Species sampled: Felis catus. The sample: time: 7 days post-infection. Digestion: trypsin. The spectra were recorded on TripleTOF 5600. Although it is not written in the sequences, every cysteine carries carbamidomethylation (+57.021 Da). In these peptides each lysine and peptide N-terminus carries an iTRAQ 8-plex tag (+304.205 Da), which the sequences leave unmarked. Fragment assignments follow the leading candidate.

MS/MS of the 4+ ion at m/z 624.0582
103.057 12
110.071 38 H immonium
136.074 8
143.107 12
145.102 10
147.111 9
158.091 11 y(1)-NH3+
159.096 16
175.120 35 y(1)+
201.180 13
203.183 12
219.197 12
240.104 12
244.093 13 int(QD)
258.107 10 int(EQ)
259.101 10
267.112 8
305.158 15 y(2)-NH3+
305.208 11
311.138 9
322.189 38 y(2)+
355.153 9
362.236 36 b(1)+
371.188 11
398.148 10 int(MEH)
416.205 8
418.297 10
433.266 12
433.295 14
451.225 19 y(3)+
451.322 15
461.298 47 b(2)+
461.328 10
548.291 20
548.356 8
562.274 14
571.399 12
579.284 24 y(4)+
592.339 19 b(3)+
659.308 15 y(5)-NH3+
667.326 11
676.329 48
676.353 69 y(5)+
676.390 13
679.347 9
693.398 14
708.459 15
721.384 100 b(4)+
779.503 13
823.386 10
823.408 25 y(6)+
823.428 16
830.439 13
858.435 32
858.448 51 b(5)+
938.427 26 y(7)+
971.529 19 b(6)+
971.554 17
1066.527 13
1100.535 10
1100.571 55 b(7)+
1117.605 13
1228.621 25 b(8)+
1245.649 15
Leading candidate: GVMEHLEQQAQDFPQEFR, probability 0.99
Molecular formula: C102[13C]7H165N30[15N]O34S
Mass error: -1.0 ppm
Intensity explained: 55%
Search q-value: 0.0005
Stretches of unproven order: Q9-Q11